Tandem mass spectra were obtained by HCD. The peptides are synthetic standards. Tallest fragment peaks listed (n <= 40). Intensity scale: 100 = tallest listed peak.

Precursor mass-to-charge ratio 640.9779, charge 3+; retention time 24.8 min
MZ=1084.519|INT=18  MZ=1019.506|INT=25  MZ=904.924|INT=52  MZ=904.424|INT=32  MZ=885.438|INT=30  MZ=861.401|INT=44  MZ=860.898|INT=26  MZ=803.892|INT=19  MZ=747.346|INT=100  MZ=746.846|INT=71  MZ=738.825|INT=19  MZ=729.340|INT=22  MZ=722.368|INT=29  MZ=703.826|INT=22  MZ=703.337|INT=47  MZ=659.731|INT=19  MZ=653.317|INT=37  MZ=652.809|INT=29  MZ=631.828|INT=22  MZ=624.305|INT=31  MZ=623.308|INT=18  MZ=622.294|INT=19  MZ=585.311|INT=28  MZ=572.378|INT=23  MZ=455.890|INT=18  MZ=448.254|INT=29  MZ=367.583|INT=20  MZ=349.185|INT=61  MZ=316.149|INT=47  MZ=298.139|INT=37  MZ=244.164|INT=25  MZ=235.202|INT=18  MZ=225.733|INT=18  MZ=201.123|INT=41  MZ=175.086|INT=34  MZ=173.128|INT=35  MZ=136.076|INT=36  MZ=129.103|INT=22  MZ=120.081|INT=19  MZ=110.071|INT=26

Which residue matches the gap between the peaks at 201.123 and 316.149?
The residue matching the gap of 115.026 is aspartate (D), residue mass 115.027.

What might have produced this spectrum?
LSDISTGYAQYHHVSSR
Reliability: confident

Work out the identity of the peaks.
y13²⁺ 13C at 747.346; y13²⁺ at 746.846; y3 at 349.185; y16²⁺ 13C at 904.924; b3 at 316.149; y12²⁺ at 703.337; y15²⁺ 13C at 861.401; b2 at 201.123; b3-H2O at 298.139; imm Y at 136.076; a2 at 173.128; y16²⁺ at 904.424; y10²⁺ at 624.305; y7 at 885.438; y4 at 448.254; y11²⁺ at 652.809; y6 at 722.368; y5 at 585.311; imm H at 110.071; y15²⁺ at 860.898; y9 at 1084.519

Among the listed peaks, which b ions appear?
b2 and b3.

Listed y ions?
y3, y4, y5, y6, y7, y9, y10, y11, y12, y13, y15 and y16.

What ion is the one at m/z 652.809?
Ion: y11²⁺. m/z: 652.809. Corresponds to the last 11 residues (GYAQYHHVSSR), charge 2+.